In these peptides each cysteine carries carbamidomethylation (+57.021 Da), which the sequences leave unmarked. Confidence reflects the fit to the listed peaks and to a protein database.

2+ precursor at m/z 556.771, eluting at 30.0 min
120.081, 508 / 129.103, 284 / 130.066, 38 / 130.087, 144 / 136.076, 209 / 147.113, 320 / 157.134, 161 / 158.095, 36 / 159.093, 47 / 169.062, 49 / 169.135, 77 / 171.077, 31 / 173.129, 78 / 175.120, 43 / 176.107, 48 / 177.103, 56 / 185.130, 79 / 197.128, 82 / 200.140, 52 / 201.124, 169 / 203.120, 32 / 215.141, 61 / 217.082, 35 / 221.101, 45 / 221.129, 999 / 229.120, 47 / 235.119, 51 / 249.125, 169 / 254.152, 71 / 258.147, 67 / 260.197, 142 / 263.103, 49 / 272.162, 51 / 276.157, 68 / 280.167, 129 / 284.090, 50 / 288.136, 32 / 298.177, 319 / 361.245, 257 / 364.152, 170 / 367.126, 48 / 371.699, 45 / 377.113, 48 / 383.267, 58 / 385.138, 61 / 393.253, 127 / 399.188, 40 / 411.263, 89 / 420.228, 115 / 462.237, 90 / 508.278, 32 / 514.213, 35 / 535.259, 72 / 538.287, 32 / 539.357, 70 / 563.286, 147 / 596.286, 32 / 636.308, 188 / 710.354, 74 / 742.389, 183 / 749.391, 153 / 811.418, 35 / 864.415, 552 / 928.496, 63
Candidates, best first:
* TFDITDCLK [confident, 99%]
Modified residues: only the fixed ones
Calculated monoisotopic mass: 1111.5220 Da
Observed mass: 1111.527 Da
Order taken from the database: T1-F2
Fragment matches: F immonium (120.081), y1-H2O (129.103), y1-NH3 (130.087), y1 (147.113), internal IT-H2O (197.128), internal DI-CO (201.124), internal IT (215.141), internal TD (217.082), a2 (221.129), internal DI (229.120), b2 (249.125), y2 (260.197), internal FD (263.103), b3 (364.152), internal TDC (377.113), y3 (420.228), y4 (535.259), y5 (636.308), y6 (749.391), y7 (864.415)

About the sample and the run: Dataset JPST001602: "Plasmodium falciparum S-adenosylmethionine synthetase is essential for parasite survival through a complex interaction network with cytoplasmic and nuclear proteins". Sample conditions: organism: Plasmodium falciparum; strain: NF54; extract: streptavidin pull-down of biotinylated proteins; method: nanoLC-MS/MS Orbitrap Exploris 480 DDA positive mode. Digestion enzyme: trypsin. Spectra were acquired by HCD fragmentation.